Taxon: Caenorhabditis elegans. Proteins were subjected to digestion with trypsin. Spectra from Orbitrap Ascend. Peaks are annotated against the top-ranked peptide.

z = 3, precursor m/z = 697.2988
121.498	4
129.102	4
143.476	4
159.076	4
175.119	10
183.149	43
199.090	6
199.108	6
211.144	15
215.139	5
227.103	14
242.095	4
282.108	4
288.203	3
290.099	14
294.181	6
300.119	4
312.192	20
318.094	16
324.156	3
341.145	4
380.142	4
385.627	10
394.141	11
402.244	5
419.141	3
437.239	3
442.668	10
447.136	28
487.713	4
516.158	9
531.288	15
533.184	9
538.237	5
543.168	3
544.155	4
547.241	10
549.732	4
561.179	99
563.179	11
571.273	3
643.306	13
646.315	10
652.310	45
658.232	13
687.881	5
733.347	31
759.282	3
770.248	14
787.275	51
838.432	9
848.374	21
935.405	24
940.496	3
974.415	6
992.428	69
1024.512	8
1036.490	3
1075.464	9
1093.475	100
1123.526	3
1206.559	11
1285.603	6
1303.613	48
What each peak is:
- y1, 175.119
- y2, 288.203
- y3, 402.244
- y4, 531.288
- y5, 646.315
- y6, 733.347
- y7, 848.374
- y8, 935.405
- y9, 992.428
- y10, 1093.475
- y10^2+, 547.241
- y11, 1206.559
- y12, 1303.613
- y12^2+, 652.310
- b2, 318.094
- b3, 447.136
- b4, 561.179
- b5, 658.232
- b6, 787.275
- y9-H2O, 974.415
- y9-H2O^2+, 487.713
- y10-H2O, 1075.464
- y10-H2O^2+, 538.237
- y12-H2O, 1285.603
- y12-H2O^2+, 643.306
- b4-H2O, 543.168
- b4-NH3, 544.155
- b6-NH3, 770.248
- a2, 290.099
- a3, 419.141
- a4, 533.184
- a6, 759.282
- int. TG, 159.076
- int. PI-CO, 183.149
- int. PE-CO, 199.108
- int. PI, 211.144
- int. IT, 215.139
- int. PE, 227.103
- int. PIT-H2O, 294.181
- int. PIT, 312.192
- int. PEP, 324.156
- int. ENP, 341.145
- int. PEPI, 437.239
- int. PITGSD, 571.273
Suggested sequence: (+26.02)-C(+57.02)MENPEPITGSDSDENLR [80%]
Precursor neutral mass: 2088.875 Da